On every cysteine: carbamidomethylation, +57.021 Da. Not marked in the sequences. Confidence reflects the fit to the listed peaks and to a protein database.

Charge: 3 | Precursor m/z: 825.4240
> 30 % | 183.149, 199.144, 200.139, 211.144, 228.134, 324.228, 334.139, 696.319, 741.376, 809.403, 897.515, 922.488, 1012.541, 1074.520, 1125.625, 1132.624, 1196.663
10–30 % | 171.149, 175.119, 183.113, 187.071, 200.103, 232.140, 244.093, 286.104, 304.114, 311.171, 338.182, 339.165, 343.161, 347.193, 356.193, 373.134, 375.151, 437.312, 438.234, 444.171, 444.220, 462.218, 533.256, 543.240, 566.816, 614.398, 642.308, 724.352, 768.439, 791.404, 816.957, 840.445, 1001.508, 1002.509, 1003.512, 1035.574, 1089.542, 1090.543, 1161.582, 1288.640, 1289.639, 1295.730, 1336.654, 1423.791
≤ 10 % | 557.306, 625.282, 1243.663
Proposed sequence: VVVNEEAVTSDAQPLLIYADAEK
P(correct): 99%
Chemical formula: C109H176N26O39
Protein's organism: Ruegeria pomeroyi
Order not shown by the fragments: V3-A7, T9-Q13, A21-K23
Fragment ions:
171.149 a2
199.144 b2
286.104 int TSD-H2O
304.114 int TSD
324.228 int PLL
343.161 int VNE
347.193 y3
373.134 int NEE
375.151 int TSDA
437.312 int PLLI
444.171 int NEEA
462.218 y4
533.256 y5
566.816 y10^2+
696.319 y6
724.352 b7-NH3
741.376 b7
809.403 y7
840.445 b8
922.488 y8
1035.574 y9
1132.624 y10
1243.663 y11-NH3
Probably co-isolated: QVGAVALDAPDLAAALR, 2+, precursor 825.96. Ions: y1 175.119, b2 228.134, b4 356.193, y6 614.398, y9 897.515, y10 1012.541, y11 1125.625, y12 1196.663, y13 1295.730, y15 1423.791

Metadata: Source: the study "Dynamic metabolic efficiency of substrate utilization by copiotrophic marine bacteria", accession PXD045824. Species in the dataset: Alteromonas macleodii and Ruegeria pomeroyi DSS-3. Sample details: strain: DSS-3; material: cells; medium: glucose + acetate. Proteins were subjected to digestion with trypsin. Tandem mass spectra were obtained on Orbitrap Fusion.